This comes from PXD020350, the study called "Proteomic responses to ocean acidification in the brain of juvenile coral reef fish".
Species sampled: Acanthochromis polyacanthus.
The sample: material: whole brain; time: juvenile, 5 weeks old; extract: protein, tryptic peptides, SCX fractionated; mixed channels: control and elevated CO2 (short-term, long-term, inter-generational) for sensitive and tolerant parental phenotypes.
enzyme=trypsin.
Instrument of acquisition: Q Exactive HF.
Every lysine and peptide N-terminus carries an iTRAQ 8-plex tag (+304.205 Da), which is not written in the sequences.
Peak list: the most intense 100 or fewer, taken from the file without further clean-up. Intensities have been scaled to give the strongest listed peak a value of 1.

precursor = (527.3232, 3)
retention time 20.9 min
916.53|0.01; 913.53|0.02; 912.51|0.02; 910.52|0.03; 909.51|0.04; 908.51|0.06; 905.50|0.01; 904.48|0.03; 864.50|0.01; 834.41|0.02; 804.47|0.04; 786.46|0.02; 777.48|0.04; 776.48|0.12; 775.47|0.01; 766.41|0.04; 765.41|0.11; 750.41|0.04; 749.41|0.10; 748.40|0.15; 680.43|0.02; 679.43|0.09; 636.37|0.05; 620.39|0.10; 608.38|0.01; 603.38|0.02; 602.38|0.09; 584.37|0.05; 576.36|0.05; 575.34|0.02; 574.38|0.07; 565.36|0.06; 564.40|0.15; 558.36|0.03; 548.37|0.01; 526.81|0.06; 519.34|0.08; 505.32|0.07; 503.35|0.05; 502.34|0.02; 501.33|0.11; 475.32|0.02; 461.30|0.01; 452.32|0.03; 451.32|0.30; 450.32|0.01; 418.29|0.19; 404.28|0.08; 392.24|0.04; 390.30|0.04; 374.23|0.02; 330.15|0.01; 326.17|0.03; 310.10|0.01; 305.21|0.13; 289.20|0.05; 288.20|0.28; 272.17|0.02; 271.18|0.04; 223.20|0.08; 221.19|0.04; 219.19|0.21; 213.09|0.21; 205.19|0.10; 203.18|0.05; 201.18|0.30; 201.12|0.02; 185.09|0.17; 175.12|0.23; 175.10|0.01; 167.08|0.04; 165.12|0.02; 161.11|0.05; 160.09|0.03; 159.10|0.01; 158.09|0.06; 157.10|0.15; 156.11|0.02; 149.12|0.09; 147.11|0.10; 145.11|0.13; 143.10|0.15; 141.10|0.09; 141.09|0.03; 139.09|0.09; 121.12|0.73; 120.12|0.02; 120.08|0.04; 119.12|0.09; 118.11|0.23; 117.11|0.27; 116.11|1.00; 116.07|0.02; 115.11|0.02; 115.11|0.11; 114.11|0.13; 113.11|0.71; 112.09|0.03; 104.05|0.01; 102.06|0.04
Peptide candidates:
1) LTTPSPDLK (0.99)
Calculated monoisotopic mass: 1578.9442 Da | Precursor mass error: +2.2 ppm | Matched intensity: 52% | Bond coverage: 7 of 8 | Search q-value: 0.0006 | From protein: Transporter (A0A3Q1ENA1)
Annotated peaks:
113.11: reporter ion
114.11: reporter ion
115.11: reporter ion
115.11: reporter ion
116.11: reporter ion
117.11: reporter ion
118.11: reporter ion
119.12: reporter ion
120.12: reporter ion
121.12: reporter ion
305.21: whole tag
326.17: PDL internal
390.30: a1+
418.29: b1+
451.32: y1+
452.32: y1+ isotope
501.33: b2-H2O+
519.34: b2+
564.40: y2+
602.38: b3-H2O+
603.38: b3-H2O+ isotope
620.39: b3+
679.43: y3+
680.43: y3+ isotope
776.48: y4+
777.48: y4+ isotope
786.46: b5-H2O+
804.47: b5+